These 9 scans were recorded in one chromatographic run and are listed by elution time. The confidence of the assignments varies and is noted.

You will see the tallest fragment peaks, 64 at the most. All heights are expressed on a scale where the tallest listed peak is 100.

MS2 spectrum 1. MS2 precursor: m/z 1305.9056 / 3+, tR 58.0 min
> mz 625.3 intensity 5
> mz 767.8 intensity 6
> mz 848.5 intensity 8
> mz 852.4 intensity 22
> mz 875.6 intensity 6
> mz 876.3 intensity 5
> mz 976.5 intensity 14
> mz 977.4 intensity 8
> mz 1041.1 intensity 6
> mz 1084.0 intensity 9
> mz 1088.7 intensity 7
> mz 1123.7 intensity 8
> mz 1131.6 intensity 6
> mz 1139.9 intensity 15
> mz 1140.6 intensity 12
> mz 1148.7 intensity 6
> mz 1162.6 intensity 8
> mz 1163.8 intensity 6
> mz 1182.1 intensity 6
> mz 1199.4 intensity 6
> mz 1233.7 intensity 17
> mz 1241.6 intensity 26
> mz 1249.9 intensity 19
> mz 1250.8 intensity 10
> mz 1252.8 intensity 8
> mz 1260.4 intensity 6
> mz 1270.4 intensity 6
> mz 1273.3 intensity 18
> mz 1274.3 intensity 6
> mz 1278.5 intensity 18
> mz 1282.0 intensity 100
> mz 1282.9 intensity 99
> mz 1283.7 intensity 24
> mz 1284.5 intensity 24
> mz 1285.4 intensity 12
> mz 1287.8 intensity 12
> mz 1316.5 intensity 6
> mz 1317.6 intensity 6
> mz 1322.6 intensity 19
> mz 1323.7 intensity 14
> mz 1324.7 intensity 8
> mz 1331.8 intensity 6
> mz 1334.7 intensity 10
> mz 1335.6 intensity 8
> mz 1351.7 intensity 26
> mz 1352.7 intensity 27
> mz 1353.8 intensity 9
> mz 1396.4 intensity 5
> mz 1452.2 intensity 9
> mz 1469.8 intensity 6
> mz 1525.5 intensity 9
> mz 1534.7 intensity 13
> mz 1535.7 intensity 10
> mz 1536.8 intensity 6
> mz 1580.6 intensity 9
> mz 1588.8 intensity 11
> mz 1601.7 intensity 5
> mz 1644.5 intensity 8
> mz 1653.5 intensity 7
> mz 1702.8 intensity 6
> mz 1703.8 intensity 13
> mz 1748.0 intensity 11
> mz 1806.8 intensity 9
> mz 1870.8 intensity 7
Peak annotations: 625.3 is y5, 875.6 is y7, 976.5 is y8, 1162.6 is y10, 1322.6 is y11, 1534.7 is y13, 1702.8 is y15, 1084.0 is y19++, 1148.7 is y20++, 1233.7 is y22++, 1282.0 is y23++, 1331.8 is y24++, 1588.8 is y28++, 1123.7 is b9, 1351.7 is b11, 1748.0 is b15, 1469.8 is b26++, 1273.3 is y23-H2O++, 848.5 is b7-H2O, 1334.7 is b11-NH3, 1287.8 is b23-H2O++, 977.4 is y8 isotope, 1323.7 is y11 isotope, 1335.6 is b11-NH3 isotope, 1352.7 is b11 isotope, 1535.7 is y13 isotope
Candidate: TTDYEKQEQEVPGLQ(deam)SEM(ox)TPAPDC(cam)GETSYQGHQR as its M+2 isotope
Match confidence: about even
Close rivals: TTDYEKQEQEVPGLQSEM(ox)TPAPDC(cam)GETSYQGHQR as its M+3 isotope, less likely; TTDYEKQEQEVP(ox)GLQSEMTPAPDC(cam)GETSYQGHQR as its M+3 isotope, less likely

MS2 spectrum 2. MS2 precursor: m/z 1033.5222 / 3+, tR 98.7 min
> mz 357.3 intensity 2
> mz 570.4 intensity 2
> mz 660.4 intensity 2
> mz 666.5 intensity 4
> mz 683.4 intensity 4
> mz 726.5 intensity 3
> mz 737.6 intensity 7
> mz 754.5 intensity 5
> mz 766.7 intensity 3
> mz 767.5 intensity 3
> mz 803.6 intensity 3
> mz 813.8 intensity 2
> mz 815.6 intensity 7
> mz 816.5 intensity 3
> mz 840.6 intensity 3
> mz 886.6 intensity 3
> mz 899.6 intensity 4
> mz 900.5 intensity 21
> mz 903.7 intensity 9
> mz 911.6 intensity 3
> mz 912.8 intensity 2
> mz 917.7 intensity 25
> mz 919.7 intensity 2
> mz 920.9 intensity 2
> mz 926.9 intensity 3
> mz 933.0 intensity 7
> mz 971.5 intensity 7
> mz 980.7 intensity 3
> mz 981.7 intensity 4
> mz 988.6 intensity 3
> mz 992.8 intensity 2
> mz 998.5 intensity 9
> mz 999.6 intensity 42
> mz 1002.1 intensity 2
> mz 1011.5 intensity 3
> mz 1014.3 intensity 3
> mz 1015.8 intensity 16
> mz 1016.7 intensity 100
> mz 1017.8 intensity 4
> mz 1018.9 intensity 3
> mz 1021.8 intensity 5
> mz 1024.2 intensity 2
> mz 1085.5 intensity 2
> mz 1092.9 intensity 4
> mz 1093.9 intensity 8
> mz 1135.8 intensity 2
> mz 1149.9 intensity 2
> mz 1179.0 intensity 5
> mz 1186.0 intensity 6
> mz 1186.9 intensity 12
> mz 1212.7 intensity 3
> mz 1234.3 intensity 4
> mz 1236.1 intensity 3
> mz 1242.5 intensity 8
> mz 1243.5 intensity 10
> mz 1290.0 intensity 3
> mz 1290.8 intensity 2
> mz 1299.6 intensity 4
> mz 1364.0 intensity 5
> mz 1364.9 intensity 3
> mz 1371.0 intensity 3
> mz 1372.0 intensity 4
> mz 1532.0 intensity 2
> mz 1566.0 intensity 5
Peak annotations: 357.3 is y3, 726.5 is y7, 840.6 is y8, 911.6 is y9, 1135.8 is y11, 1364.0 is y25++, 1015.8 is y19-H2O++, 903.7 is y25-H2O+++, 998.5 is y28-H2O+++, 1186.9 is y22++ or b22++, 1243.5 is b23++ or y23++, 912.8 is y9 isotope
Candidate: SVDAQIIGEHGDTELPVW(ox)SHANIAGQPLK
Match confidence: less likely
Close rivals: SVDAQIIGEHGDTELP(ox)VWSHANIAGQPLK, less likely; SVDAQIIGEH(ox)GDTELPVWSHANIAGQPLK, less likely

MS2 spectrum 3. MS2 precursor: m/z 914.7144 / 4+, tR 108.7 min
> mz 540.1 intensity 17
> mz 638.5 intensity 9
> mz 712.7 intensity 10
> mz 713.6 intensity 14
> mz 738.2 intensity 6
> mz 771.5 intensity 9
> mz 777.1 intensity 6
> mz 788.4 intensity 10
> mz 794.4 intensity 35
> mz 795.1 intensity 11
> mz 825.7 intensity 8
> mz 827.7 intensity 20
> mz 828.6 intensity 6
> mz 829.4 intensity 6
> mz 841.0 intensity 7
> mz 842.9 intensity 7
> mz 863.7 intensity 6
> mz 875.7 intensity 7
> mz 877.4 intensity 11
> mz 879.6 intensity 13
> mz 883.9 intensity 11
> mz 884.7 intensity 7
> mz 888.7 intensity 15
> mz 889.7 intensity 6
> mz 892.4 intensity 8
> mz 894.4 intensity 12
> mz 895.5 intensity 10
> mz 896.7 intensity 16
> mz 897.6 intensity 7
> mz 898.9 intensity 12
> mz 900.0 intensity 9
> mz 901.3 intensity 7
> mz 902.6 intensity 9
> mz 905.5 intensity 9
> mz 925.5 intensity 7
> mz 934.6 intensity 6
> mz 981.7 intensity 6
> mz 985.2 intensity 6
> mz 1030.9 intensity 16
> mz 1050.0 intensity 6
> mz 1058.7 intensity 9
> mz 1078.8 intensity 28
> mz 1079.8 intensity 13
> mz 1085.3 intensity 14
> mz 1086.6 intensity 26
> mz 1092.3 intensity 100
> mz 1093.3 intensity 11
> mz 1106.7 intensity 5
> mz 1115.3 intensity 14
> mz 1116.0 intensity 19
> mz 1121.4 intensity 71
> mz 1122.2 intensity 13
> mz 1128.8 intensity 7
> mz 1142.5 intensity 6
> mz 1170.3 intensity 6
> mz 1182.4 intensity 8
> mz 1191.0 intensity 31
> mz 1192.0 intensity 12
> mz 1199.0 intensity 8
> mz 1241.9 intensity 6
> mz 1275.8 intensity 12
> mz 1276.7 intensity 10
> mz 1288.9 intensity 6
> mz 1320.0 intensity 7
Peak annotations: 825.7 is y7, 981.7 is y9, 1078.8 is y10, 540.1 is y10++, 1241.9 is y11, 713.6 is y13++, 827.7 is y15++, 934.6 is y17++, 985.2 is y18++, 1142.5 is y21++, 1191.0 is y22++, 794.4 is y22+++, 1320.0 is y25++, 1092.3 is y31+++, 1121.4 is y32+++, 638.5 is b12++, 1058.7 is b20++, 1116.0 is b21++, 1079.8 is y10 isotope
Candidate: M(ox)FSPSPAHFGAEPNSNTN(deam)VIDLAYPGVLPVVNKR
Match confidence: about even
Close rivals: M(ox)FSPSPAHFGAEPN(deam)SNTNVIDLAYPGVLPVVNKR, less likely; M(ox)FSPSPAHFGAEPNSN(deam)TNVIDLAYPGVLPVVNKR, less likely; M(ox)FSPSPAHFGAEPNSNTNVIDLAYPGVLPVVNKR as its M+1 isotope, less likely

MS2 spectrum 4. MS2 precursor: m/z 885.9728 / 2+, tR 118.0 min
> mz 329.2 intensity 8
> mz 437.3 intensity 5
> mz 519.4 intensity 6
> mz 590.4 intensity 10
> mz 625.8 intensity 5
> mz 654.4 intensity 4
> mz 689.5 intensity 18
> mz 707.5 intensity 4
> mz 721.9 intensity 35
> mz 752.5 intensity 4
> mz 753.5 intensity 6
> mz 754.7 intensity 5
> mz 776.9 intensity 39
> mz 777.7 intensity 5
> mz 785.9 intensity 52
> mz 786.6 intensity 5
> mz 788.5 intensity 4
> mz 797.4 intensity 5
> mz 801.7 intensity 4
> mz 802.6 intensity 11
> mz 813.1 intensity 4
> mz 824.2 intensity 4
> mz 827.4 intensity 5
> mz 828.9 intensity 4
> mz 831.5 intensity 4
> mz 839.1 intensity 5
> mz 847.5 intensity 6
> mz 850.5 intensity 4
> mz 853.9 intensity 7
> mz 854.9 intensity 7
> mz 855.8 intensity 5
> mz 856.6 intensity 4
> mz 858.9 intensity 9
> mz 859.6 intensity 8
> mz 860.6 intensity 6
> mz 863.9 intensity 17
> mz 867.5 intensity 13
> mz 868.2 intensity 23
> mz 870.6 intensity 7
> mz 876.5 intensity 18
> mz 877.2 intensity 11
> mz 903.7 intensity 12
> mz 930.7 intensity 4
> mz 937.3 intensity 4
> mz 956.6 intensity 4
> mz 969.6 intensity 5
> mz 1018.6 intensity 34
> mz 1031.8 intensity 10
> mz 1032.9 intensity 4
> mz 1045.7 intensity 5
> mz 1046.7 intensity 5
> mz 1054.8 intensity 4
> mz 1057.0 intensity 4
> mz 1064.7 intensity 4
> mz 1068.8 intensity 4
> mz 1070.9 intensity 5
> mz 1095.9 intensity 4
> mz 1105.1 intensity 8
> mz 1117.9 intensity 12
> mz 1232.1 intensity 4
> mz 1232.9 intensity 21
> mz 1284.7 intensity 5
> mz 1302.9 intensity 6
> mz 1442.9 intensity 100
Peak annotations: 519.4 is y4, 590.4 is y5, 689.5 is y6, 802.6 is y7, 903.7 is y8, 1018.6 is y9, 1117.9 is y10, 1232.9 is y11, 1442.9 is y13, 721.9 is y13++, 785.9 is y14++, 329.2 is b3, 654.4 is b6, 753.5 is b7, 969.6 is b9, 776.9 is y14-H2O++, 850.5 is b8-H2O, 1064.7 is b10-H2O, 1054.8 is a10, 877.2 is precursor-H2O++
Candidate: TVQPIDVDTIVASVE(cam)K
Match confidence: less likely
Close rivals: none in contention

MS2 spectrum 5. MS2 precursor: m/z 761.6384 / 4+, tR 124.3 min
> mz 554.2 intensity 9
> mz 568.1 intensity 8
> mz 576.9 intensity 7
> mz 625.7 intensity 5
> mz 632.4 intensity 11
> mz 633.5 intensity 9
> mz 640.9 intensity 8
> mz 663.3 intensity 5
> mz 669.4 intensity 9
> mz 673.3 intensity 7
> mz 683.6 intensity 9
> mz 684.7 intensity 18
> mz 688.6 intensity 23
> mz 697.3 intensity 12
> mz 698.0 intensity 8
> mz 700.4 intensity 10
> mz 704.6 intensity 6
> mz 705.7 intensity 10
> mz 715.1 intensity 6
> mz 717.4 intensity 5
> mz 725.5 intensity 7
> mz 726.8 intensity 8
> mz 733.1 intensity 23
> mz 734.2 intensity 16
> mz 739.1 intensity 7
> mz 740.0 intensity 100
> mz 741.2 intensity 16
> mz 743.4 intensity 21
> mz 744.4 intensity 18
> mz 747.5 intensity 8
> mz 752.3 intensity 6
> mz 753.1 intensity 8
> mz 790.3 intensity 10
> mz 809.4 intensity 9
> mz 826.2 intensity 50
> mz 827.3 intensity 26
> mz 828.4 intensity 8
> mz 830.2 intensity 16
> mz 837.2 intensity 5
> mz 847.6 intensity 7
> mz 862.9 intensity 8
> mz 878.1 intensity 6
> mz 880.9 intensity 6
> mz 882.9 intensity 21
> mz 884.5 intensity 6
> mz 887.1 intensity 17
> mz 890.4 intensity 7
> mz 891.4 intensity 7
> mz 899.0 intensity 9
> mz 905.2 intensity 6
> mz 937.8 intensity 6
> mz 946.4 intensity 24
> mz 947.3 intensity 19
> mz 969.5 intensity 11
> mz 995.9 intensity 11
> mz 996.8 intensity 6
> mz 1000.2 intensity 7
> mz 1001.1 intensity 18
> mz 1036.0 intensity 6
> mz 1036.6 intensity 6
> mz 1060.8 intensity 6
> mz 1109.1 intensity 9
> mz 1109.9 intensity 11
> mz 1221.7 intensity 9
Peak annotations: 554.2 is y4, 669.4 is y5, 790.3 is y14++, 826.2 is y15++, 882.9 is y16++, 946.4 is y17++, 995.9 is y18++, 1060.8 is y19++, 1109.1 is y20++, 576.9 is b11++, 640.9 is b12++, 697.3 is b13++, 733.1 is b14++, 740.0 is y20+++ or b7
Candidate: VHETDTGSPEVQIAVLTAEINAVN(deam)EHLR
Match confidence: more likely than not
Close rivals: VHETDTGSPEVQIAVLTAEIN(deam)AVNEHLR, less likely

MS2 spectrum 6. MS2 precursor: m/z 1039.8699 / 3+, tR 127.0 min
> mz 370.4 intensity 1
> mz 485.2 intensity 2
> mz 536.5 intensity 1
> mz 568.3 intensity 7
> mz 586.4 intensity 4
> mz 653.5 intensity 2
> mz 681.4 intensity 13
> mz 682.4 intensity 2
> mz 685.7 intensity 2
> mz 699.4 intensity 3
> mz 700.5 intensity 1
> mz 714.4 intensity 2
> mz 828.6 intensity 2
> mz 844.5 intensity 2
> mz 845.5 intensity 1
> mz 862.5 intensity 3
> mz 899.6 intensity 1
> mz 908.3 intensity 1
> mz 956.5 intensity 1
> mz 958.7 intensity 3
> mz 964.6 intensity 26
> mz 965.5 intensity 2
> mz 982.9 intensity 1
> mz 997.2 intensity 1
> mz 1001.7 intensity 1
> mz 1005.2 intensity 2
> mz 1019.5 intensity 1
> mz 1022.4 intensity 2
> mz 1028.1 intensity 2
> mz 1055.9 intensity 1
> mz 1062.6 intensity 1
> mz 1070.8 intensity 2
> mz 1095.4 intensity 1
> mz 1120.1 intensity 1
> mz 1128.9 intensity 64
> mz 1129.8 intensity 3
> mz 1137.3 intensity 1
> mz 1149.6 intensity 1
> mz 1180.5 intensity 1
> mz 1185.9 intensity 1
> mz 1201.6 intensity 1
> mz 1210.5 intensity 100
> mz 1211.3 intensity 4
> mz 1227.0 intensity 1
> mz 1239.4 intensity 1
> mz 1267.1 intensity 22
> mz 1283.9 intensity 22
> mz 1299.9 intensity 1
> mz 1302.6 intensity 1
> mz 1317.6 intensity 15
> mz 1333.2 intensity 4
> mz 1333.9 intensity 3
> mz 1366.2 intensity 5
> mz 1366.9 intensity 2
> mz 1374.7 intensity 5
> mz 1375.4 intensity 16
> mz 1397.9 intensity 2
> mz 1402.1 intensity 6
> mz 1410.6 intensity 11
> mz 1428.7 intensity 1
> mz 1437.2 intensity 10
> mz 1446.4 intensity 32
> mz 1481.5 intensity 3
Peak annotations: 685.7 is y11++, 1128.9 is y19++, 1210.5 is y20++, 1267.1 is y21++, 1374.7 is y23++, 1410.6 is y24++, 964.6 is y25+++, 1481.5 is y26++, 586.4 is b6, 699.4 is b7, 862.5 is b8, 714.4 is y6-NH3, 568.3 is b6-H2O, 681.4 is b7-H2O, 1317.6 is b12-H2O or y22++, 1437.2 is y25-H2O++ or y25-NH3++, 682.4 is b7-H2O isotope, 700.5 is b7 isotope
Candidate: (cam)-VAAADTIYPFTQAENVWLPNKNDIIEK
Match confidence: less likely
Close rivals: none in contention

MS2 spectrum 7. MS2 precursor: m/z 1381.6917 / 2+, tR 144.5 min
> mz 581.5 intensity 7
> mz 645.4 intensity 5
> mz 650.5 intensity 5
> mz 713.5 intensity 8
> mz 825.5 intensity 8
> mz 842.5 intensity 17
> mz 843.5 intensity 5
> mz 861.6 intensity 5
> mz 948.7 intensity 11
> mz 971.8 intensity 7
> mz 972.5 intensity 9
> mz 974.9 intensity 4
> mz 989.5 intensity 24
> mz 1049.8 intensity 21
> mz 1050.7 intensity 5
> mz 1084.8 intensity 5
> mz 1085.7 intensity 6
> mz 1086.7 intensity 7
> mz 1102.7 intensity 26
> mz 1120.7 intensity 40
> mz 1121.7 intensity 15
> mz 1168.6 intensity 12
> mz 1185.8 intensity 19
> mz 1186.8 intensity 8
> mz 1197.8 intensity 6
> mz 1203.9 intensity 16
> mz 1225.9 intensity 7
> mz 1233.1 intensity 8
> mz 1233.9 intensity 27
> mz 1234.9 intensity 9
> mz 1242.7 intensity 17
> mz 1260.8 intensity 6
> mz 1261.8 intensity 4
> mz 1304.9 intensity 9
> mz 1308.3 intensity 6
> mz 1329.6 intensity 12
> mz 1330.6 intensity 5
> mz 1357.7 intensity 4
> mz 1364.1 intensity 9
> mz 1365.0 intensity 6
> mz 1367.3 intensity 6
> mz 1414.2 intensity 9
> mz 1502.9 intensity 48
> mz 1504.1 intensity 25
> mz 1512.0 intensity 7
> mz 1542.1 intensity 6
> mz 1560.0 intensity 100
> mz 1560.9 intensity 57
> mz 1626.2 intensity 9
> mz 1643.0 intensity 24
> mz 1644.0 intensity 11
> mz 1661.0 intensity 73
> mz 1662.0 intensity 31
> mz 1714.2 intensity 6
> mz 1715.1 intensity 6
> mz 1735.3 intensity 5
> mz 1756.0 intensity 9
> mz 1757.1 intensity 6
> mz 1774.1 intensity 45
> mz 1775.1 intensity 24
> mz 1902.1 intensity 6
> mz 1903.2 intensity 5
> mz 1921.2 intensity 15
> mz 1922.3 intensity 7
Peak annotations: 645.4 is y7, 861.6 is y9, 948.7 is y10, 1049.8 is y11, 1120.7 is y12, 1233.9 is y13, 1304.9 is y14, 1502.9 is y16, 1560.0 is y17, 1661.0 is y18, 1774.1 is y19, 1921.2 is y20, 713.5 is b7, 842.5 is b8, 989.5 is b9, 1102.7 is b10, 1203.9 is b11, 1260.8 is b12, 1357.7 is b13, 1643.0 is b16, 1714.2 is b17, 1902.1 is b19, 1542.1 is y17-H2O, 581.5 is b6-NH3, 825.5 is b8-NH3, 1084.8 is b10-H2O, 1085.7 is b10-NH3, 1185.8 is b11-H2O, 1242.7 is b12-H2O, 1512.0 is b15-H2O, 1050.7 is y11 isotope, 1121.7 is y12 isotope, 1186.8 is b11-H2O isotope, 1234.9 is y13 isotope, 1261.8 is b12 isotope, 1504.1 is y16 isotope, 1560.9 is y17 isotope, 1662.0 is y18 isotope, 1715.1 is b17 isotope, 1775.1 is y19 isotope, 1922.3 is y20 isotope
Candidate: AGIE(cam)GLDEFLTGPTAIATSSEDAVAAAK
Match confidence: less likely
Close rivals: AGIEGLD(cam)EFLTGPTAIATSSEDAVAAAK, less likely; (cam)-AGIEGLDEFLTGPTAIATSSEDAVAAAK, less likely

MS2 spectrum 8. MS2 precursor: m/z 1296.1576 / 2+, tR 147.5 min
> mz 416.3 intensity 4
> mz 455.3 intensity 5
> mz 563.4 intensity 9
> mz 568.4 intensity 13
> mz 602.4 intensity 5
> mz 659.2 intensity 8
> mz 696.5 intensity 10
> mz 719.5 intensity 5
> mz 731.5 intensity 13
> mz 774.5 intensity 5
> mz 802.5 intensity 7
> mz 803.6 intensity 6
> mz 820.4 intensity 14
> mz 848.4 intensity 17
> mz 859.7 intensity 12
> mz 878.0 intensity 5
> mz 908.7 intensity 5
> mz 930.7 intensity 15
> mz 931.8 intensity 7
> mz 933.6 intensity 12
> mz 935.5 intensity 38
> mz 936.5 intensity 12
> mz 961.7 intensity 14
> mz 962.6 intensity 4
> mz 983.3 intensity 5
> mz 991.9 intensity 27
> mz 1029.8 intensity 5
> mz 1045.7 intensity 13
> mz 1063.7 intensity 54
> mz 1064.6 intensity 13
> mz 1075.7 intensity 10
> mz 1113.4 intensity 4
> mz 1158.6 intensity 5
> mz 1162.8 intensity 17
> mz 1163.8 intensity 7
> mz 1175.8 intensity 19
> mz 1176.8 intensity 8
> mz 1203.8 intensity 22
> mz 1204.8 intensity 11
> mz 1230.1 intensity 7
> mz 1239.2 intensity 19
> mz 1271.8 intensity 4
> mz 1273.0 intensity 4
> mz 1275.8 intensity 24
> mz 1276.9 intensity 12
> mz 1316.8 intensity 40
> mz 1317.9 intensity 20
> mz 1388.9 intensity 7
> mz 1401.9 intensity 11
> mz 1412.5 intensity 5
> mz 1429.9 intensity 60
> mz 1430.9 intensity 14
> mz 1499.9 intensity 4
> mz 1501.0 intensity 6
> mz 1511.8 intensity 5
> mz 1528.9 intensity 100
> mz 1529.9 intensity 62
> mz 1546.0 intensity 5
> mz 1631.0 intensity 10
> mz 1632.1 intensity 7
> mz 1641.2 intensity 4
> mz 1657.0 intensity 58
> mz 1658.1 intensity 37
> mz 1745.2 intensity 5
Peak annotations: 935.5 is y8, 1063.7 is y9, 1162.8 is y10, 1275.8 is y11, 1388.9 is y12, 1631.0 is y14, 848.4 is b7, 961.7 is b8, 1075.7 is b9, 1203.8 is b10, 1316.8 is b11, 1429.9 is b12, 1528.9 is b13, 1657.0 is b14, 991.9 is b17++, 1045.7 is y9-H2O, 1499.9 is y13-NH3, 719.5 is b6-H2O, 1511.8 is b13-NH3, 933.6 is a8, 1175.8 is a10, 1401.9 is a12, 1501.0 is a13, 936.5 is y8 isotope, 962.6 is b8 isotope, 1064.6 is y9 isotope, 1163.8 is y10 isotope, 1204.8 is b10 isotope, 1276.9 is y11 isotope, 1317.9 is b11 isotope, 1430.9 is b12 isotope, 1529.9 is b13 isotope, 1632.1 is y14 isotope, 1658.1 is b14 isotope
Candidate: M(ox)SQVFQE(-h2o)INQIIVKPLDEIYAD
Match confidence: about even
Close rivals: M(ox)S(-h2o)QVFQEINQIIVKPLDEIYAD, about even

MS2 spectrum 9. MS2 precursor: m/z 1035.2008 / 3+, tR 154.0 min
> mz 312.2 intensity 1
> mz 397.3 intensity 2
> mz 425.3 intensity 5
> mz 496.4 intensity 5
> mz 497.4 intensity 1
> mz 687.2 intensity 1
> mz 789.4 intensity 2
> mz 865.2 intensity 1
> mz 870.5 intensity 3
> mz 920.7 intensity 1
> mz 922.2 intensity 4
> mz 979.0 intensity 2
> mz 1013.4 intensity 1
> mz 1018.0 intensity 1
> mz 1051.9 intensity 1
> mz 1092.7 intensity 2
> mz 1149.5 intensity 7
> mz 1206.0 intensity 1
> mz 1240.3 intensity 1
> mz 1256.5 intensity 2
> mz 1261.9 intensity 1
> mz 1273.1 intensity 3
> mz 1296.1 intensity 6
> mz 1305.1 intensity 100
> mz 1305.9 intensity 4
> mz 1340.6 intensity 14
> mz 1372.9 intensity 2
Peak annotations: 397.3 is y3, 922.2 is y16++, 979.0 is y17++, 1092.7 is y19++, 1149.5 is y20++, 1305.1 is y23++, 870.5 is y23+++, 1340.6 is y24++, 312.2 is b3, 425.3 is b4, 496.4 is b5, 497.4 is b5 isotope
Candidate: (+26)-LGDLAPTLLDLLNVEQPEDM(ox)TGESLIKH
Match confidence: less likely
Close rivals: none in contention

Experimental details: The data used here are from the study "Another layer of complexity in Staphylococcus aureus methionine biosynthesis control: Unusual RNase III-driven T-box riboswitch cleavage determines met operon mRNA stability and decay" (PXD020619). Sample source (organism): Staphylococcus aureus subsp. aureus str. Newman. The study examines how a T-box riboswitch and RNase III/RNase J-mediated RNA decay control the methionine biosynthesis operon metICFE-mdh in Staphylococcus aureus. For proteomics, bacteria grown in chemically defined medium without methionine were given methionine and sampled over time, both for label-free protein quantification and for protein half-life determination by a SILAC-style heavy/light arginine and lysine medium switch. Conditions of this sample: strain: Newman; material: cells; medium: chemically defined medium without methionine; treatment: methionine addition after methionine deprivation; dose: 10 mM methionine; time: 60 min after methionine addition; method: Orbitrap Elite, label-free. Protease for the digest: trypsin. The experiment used CID for fragmentation. Fragment tolerance: 0.5 m/z.